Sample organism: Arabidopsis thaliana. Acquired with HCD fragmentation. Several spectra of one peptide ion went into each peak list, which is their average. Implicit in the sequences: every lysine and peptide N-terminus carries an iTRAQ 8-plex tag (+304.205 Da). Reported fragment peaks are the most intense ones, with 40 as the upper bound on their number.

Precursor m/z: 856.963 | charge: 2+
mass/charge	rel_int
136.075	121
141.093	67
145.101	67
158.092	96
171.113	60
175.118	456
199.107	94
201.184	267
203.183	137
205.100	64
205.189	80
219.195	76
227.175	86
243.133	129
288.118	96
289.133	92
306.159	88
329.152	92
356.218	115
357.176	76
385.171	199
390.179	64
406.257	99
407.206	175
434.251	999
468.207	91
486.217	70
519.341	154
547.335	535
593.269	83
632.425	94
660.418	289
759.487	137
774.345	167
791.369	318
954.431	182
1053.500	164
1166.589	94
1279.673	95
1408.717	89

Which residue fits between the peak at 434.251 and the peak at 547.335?
Between the peaks lies a gap of 113.084, matching leucine or isoleucine (L/I), for which the residue mass is 113.084.

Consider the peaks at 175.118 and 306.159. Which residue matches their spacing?
The gap equals 131.041 and corresponds to methionine (M), which has a residue mass of 131.040.

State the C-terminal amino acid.
It is arginine (R).

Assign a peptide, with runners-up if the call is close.
1) ELIVYPTGETMR, very high

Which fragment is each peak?
y(1)+ +R	175.118
y(2)+ +M	306.159
y(3)+ +T	407.206
y(5)+ +GE	593.269
y(7)+ +PT	791.369
y(8)+ +Y	954.431
y(9)+ +V	1053.500
y(10)+ +I	1166.589
y(11)+ +L	1279.673
b(1)+ +E	434.251
b(2)+ +L	547.335
b(3)+ +I	660.418
b(4)+ +V	759.487
y(1)-NH3+	158.092
y(2)-NH3+	289.133
y(3)-NH3+	390.179
y(7)-NH3+	774.345
a(1)+	406.257
a(2)+	519.341
a(3)+	632.425
int. PT-CO	171.113
int. PT	199.107
int. LI	227.175
int. TGE	288.118
int. PTGE	385.171
int. PTGET	486.217
Imm-Y	136.075

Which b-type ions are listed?
b1, b2, b3 and b4.